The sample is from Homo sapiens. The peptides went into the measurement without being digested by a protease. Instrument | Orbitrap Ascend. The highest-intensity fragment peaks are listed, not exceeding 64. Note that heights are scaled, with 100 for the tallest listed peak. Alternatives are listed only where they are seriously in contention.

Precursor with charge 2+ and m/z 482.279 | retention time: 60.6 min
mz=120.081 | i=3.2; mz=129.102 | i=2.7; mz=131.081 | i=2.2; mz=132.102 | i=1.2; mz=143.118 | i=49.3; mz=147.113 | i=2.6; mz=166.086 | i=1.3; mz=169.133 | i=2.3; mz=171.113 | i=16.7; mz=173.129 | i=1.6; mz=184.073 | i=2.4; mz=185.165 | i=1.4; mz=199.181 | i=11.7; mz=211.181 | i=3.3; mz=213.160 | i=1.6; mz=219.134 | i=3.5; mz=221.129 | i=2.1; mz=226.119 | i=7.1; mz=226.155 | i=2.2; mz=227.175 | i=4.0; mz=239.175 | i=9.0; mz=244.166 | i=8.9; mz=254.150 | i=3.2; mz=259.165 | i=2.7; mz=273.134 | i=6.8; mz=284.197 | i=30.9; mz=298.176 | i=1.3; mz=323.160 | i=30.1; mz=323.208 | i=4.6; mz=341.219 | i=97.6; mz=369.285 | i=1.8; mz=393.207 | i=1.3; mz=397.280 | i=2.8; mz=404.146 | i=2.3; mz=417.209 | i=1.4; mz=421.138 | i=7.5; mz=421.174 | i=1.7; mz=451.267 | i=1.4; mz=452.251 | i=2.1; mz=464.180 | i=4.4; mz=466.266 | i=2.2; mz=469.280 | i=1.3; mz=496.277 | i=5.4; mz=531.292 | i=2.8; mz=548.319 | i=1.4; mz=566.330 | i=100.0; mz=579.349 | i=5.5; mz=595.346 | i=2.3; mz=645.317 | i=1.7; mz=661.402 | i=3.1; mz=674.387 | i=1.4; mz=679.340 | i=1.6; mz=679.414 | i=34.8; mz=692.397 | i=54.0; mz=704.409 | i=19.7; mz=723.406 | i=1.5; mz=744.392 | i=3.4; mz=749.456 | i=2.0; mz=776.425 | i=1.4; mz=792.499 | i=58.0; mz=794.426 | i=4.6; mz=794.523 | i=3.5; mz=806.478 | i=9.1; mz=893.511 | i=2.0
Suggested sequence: ASIPVTFTK (0.90)
Modified residues: none
Theoretical neutral mass: 962.5437 Da
Cleavages seen: 4 of 8
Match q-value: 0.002
Taxon: Homo sapiens
Residues the ladder does not order: A1-I3, T6-T8
Assigned peaks:
y(1) +K	147.113
y(4) +TFT	496.277
y(5) +V	595.346
y(5)++	298.176
y(6) +P	692.397
y(1)-H2O	129.102
y(6)-H2O	674.387
b(3)-H2O	254.150
a(2)	131.081
a(3)	244.166
imm(F)	120.081